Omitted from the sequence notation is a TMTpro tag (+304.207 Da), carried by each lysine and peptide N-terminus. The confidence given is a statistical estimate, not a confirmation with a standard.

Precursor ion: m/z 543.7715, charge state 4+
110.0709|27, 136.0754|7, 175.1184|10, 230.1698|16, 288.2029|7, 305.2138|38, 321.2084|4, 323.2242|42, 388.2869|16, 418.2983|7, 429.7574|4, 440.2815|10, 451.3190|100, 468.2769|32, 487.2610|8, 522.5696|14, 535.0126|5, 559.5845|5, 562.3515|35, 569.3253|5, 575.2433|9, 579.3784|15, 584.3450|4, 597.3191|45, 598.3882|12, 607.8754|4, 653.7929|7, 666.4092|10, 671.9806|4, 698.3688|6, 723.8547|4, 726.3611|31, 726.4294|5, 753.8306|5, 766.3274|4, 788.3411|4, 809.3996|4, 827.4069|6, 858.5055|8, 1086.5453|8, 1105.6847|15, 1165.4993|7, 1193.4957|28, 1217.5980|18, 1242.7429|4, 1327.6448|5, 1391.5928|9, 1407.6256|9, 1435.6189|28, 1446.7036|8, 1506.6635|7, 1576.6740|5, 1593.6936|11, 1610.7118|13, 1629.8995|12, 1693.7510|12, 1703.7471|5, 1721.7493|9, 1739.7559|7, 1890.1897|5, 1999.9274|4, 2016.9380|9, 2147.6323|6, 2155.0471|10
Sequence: YEETQAELEASQK with a calcium ion in place of two protons (+37.947 Da); the site is not settled
Match probability: 90%
Protein: Myosin-4 (Myh4, Q5SX39); Position in protein: 1464-1476; Species: Mus musculus
Matched peaks:
- 136.0754: immonium Y
- 305.2138: tag ion
- 440.2815: a(1)
- 451.3190: y(1)
- 468.2769: b(1)
- 562.3515: y(2)-NH3
- 569.3253: a(2)
- 579.3784: y(2)
- 597.3191: b(2)
- 666.4092: y(3)
- 698.3688: a(3)
- 723.8547: y(10)²⁺
- 726.3611: b(3)
- 809.3996: b(4)-H2O
- 827.4069: b(4)
- 1165.4993: a(7)
- 1193.4957: b(7)
- 1217.5980: y(8)
- 1327.6448: y(9)-H2O
- 1407.6256: a(9)
- 1435.6189: b(9)
- 1446.7036: y(10)
- 1506.6635: b(10)
- 1576.6740: b(11)-NH3
- 1593.6936: b(11)
- 1693.7510: a(12)
- 1703.7471: b(12)-H2O
- 1721.7493: b(12)

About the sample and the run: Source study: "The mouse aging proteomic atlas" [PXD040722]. The specimen is from Mus musculus. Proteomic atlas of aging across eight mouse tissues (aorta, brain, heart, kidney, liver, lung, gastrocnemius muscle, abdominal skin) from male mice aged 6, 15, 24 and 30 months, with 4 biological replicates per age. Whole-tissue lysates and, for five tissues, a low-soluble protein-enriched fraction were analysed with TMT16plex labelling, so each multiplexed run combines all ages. Experimental condition: strain: C57BL/6J; genotype: wild type; mixed in run: ages 6, 15, 24 and 30 months. Protein cleavage by trypsin. Instrument for these spectra: Orbitrap Fusion Lumos.